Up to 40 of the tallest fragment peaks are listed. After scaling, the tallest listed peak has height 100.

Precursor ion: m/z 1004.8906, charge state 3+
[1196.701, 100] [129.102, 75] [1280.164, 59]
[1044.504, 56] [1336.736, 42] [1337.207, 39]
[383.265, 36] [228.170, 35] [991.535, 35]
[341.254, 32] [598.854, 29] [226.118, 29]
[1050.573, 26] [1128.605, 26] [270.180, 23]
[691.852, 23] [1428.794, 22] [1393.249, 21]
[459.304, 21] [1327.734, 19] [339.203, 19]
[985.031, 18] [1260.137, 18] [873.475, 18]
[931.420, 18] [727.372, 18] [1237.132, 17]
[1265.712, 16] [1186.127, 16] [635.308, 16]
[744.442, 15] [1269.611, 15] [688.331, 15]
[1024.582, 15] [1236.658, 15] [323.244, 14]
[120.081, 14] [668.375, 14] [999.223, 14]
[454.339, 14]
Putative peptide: VKLISTDGVFSMDGIIAQLDKIHELAAK
Chance of being right: 90%
Other candidates: -
PTMs: none | Theoretical neutral mass: 3011.6365 Da | Precursor mass error: +4.5 ppm | Bond coverage: 11 of 27 | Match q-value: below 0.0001 | Organism: Akkermansia muciniphila | Neutral mass: 3011.650 Da | Order not fixed by the main ion series: V1-K2, G8-V9, F10-I16, Q18-L19, D20-I22, H23-K28
Ions assigned: 668.375 = y6+; 1024.582 = y9+; 1265.712 = y11+; 1336.736 = y12+; 1050.573 = y19++; 1128.605 = y21++; 1186.127 = y22++; 1236.658 = y23++; 1280.164 = y24++; 1393.249 = y26++; 228.170 = b2+; 341.254 = b3+; 454.339 = b4+; 129.102 = y1-H2O+; 323.244 = b3-H2O+; 999.223 = precursor-NH3+++; 120.081 = F immonium
Likely interfering peptide: DLQKEEGMLPQIAMTMPLLEGLDGVRK (3+), giving 459.304 = y4+; 744.442 = y7+; 873.475 = y8+; 931.420 = b8+; 1044.504 = b9+; 1196.701 = y11+; 1269.611 = b11+; 1428.794 = y13+

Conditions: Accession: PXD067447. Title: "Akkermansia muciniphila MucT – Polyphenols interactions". The origin of the sample is Akkermansia muciniphila ATCC BAA-835. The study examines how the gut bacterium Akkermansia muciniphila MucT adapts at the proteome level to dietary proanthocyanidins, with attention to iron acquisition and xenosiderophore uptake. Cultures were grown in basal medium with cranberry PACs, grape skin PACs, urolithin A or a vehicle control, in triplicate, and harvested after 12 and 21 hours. Sample details: strain: MucT (ATCC BAA-835); material: cells; medium: basal medium; treatment: vehicle control; time: 12 h. The protease used was trypsin. Fragmentation was carried out by HCD, with Orbitrap Exploris 480 as the instrument.